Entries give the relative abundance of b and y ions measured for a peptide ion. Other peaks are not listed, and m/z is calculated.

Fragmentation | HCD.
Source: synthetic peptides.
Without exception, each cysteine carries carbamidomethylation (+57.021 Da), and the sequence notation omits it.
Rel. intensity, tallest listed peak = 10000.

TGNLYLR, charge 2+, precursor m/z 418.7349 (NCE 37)
-----
159.076 / 4700 = b2
175.119 / 10000 = y1
273.119 / 2000 = b3
288.203 / 4800 = y2
386.203 / 100 = b4
451.266 / 6899 = y3
564.350 / 4800 = y4
678.393 / 4099 = y5
735.415 / 4700 = y6
-----

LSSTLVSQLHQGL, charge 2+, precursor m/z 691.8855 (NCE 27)
-----
132.102 / 300 = y1
189.123 / 100 = y2
201.123 / 2000 = b2
288.155 / 200 = b3
317.182 / 600 = y3
389.203 / 2100 = b4
441.246 / 100 = y8(2+)
454.241 / 3000 = y4
497.788 / 300 = y9(2+)
502.287 / 1500 = b5
548.311 / 200 = y10(2+)
567.325 / 1801 = y5
591.828 / 300 = y11(2+)
601.356 / 800 = b6
626.338 / 300 = b12(2+)
635.344 / 200 = y12(2+)
688.388 / 100 = b7
695.383 / 1400 = y6
782.416 / 10000 = y7
816.446 / 300 = b8
881.484 / 7900 = y8
929.530 / 200 = b9
994.568 / 2300 = y9
1066.589 / 300 = b10
1095.616 / 1000 = y10
1182.648 / 1600 = y11
1251.669 / 100 = b12
1269.680 / 800 = y12
-----

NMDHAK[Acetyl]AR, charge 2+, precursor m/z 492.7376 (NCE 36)
-----
175.119 / 2600 = y1
246.091 / 1400 = b2
246.156 / 1000 = y2
312.682 / 7202 = y5(2+)
361.118 / 400 = b3
370.196 / 2200 = y6(2+)
416.262 / 3701 = y3
435.716 / 1899 = y7(2+)
487.299 / 10000 = y4
624.358 / 8101 = y5
739.385 / 7002 = y6
870.425 / 500 = y7
-----

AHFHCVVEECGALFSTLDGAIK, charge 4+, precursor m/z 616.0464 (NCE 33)
-----
147.113 / 1632 = y1
209.103 / 1122 = b2
260.197 / 1632 = y2
327.134 / 714 = b5(2+)
331.234 / 510 = y3
356.172 / 510 = b3
359.211 / 2041 = y7(2+)
376.668 / 1632 = b6(2+)
388.255 / 4285 = y4
426.203 / 1938 = b7(2+)
476.261 / 306 = y9(2+)
490.724 / 3674 = b8(2+)
493.231 / 919 = b4
503.282 / 3674 = y5
555.245 / 4795 = b9(2+)
616.366 / 8267 = y6
635.261 / 2245 = b10(2+)
653.261 / 1021 = b5
663.771 / 8267 = b11(2+)
699.290 / 7144 = b12(2+)
717.414 / 4592 = y7
752.330 / 2551 = b6
755.832 / 919 = b13(2+)
804.446 / 10000 = y8
851.398 / 3774 = b7
951.515 / 5508 = y9
980.441 / 2142 = b8
1064.599 / 816 = y10
1109.483 / 1837 = b9
1397.573 / 816 = b12
-----

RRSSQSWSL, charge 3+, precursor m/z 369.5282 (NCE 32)
-----
132.102 / 10000 = y1
157.108 / 600 = b2(2+)
219.134 / 3101 = y2
244.140 / 1899 = b4(2+)
308.170 / 3301 = b5(2+)
313.210 / 800 = b2
351.686 / 8101 = b6(2+)
444.725 / 3201 = b7(2+)
487.274 / 1100 = b4
488.241 / 1400 = b8(2+)
615.332 / 1400 = b5
702.364 / 1000 = b6
888.443 / 600 = b7
-----

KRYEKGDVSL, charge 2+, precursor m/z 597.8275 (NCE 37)
-----
132.102 / 1400 = y1
219.134 / 3701 = y2
285.203 / 600 = b2
353.206 / 1200 = b5(2+)
381.716 / 600 = b6(2+)
439.230 / 7402 = b7(2+)
488.764 / 4199 = b8(2+)
532.280 / 2300 = b9(2+)
577.309 / 1801 = b4
705.404 / 2800 = b5
762.426 / 1200 = b6
877.453 / 10000 = b7
976.521 / 1000 = b8
-----

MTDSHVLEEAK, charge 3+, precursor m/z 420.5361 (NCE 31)
-----
147.113 / 7100 = y1
218.150 / 10000 = y2
233.095 / 700 = b2
347.193 / 2200 = y3
413.227 / 4500 = y7(2+)
456.743 / 4800 = y8(2+)
476.235 / 3000 = y4
514.256 / 3501 = y9(2+)
564.780 / 4700 = y10(2+)
572.213 / 600 = b5
589.319 / 7202 = y5
688.388 / 7300 = y6
825.446 / 1600 = y7
912.479 / 1400 = y8
-----

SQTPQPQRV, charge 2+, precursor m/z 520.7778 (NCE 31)
-----
216.098 / 4900 = b2
274.187 / 400 = y2
317.146 / 1600 = b3
362.709 / 1700 = y6(2+)
402.246 / 100 = y3
413.233 / 700 = y7(2+)
499.299 / 4800 = y4
627.357 / 700 = y5
724.410 / 10000 = y6
825.458 / 3501 = y7
-----

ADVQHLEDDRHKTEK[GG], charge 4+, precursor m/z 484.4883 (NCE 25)
-----
187.071 / 2200 = b2
261.156 / 300 = y1
286.140 / 400 = b3
343.181 / 700 = y7(3+)
454.709 / 200 = b8(2+)
456.754 / 200 = y6(2+)
462.232 / 200 = y10(3+)
482.236 / 200 = b12(3+)
491.246 / 200 = y3
507.918 / 1400 = y11(3+)
514.268 / 1801 = y7(2+)
515.918 / 100 = b13(3+)
550.605 / 1000 = y12(3+)
551.257 / 600 = b5
558.933 / 400 = b14(3+)
571.781 / 300 = y8(2+)
583.627 / 7402 = y13(3+)
621.970 / 10000 = y14(3+)
636.302 / 700 = y9(2+)
664.341 / 500 = b6
692.844 / 700 = y10(2+)
722.850 / 300 = b12(2+)
761.374 / 1600 = y11(2+)
793.384 / 100 = b7
825.403 / 300 = y12(2+)
837.895 / 200 = b14(2+)
908.411 / 800 = b8
-----